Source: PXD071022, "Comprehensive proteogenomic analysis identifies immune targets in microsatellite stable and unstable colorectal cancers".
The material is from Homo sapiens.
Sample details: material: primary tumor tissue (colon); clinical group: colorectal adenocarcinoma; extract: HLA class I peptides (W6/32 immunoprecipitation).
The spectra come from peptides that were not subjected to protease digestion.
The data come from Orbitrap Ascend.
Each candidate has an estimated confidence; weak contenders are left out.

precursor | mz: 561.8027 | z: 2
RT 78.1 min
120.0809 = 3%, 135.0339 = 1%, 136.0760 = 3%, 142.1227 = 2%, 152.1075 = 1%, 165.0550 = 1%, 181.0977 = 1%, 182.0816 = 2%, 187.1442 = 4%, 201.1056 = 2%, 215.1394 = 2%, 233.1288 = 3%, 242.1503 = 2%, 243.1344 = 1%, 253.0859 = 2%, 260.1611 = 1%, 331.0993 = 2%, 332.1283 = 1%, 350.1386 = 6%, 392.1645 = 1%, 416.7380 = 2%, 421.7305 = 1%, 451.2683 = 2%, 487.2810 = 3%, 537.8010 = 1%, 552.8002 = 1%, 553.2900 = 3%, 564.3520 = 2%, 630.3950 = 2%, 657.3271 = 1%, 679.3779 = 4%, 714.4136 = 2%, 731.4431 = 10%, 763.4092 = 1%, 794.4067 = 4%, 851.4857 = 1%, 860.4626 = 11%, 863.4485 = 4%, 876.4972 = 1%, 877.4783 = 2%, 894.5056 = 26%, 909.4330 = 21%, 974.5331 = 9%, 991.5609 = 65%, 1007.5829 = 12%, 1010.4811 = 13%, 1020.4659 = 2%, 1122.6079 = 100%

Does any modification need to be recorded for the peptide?
The answer is no.

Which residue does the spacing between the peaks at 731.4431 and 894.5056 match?
The difference is 163.0625, which corresponds to tyrosine (Y), residue mass 163.0633.

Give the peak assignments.
260.1611 is y(2); 630.3950 is y(5); 731.4431 is y(6); 894.5056 is y(7); 991.5609 is y(8); 392.1645 is b(3); 863.4485 is b(7); 242.1503 is y(2)-H2O; 243.1344 is y(2)-NH3; 714.4136 is y(6)-NH3; 876.4972 is y(7)-H2O; 877.4783 is y(7)-NH3; 974.5331 is y(8)-NH3; 487.2810 is y(8)-H2O++; 201.1056 is a(2); 552.8002 is parent-H2O++; 553.2900 is parent-NH3++; 1122.6079 is parent; 136.0760 is Imm-Y

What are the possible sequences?
MPYTRLTQL
Est. probability: 0.99
Probable co-eluting peptide: LTDDDLLRY, 2+, precursor 562.29. Ions: 182.0816 is y(1); 215.1394 is b(2); 451.2683 is y(3); 564.3520 is y(4); 679.3779 is y(5); 794.4067 is y(6); 909.4330 is y(7); 1010.4811 is y(8)